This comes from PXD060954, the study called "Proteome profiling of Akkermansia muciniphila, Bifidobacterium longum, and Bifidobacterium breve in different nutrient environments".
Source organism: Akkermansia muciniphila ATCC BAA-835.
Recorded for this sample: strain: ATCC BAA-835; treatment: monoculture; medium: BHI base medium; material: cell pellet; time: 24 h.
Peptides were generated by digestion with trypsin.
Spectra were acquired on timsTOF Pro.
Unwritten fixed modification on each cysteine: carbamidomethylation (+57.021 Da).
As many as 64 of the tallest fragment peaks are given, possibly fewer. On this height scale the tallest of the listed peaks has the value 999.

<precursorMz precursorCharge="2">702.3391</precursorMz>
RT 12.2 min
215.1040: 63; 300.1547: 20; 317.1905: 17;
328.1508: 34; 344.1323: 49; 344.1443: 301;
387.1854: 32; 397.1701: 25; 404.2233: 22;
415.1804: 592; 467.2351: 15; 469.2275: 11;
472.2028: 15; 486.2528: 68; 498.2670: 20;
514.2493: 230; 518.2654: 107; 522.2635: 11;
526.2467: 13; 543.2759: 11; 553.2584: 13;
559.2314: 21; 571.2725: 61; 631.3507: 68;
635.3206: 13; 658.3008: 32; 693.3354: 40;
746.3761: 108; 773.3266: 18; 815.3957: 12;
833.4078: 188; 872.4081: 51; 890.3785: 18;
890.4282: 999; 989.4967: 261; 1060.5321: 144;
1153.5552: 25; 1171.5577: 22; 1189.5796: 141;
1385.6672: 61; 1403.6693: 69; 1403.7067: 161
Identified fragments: 317.19 y3 +AAR, 404.22 y4 +S, 518.27 y5 +N, 631.35 y6 +I, 746.38 y7 +D, 833.41 y8 +S, 890.43 y9 +G, 989.50 y10 +V, 1060.53 y11 +A, 1189.58 y12 +E, 215.10 b2 +DV, 344.14 b3 +E, 415.18 b4 +A, 514.25 b5 +V, 571.27 b6 +G, 658.30 b7 +S, 773.33 b8 +D, 815.40 y8-H2O, 1171.56 y12-H2O, 397.17 b4-H2O, 553.26 b6-H2O, 387.19 a4, 486.25 a5, 543.28 a6, 693.34 p-H2O^2, 1403.67 p, 300.15 int VEA
Likeliest peptide: DVEAVGSDINSAAR - almost certain, 99%
Formula: C56H94N18O24 | Monoisotopic mass: 1402.6688 Da | Precursor error: -3.7 ppm | Explained intensity: 88% | Protein: Entericidin EcnAB (Amuc_0580, B2UPE0)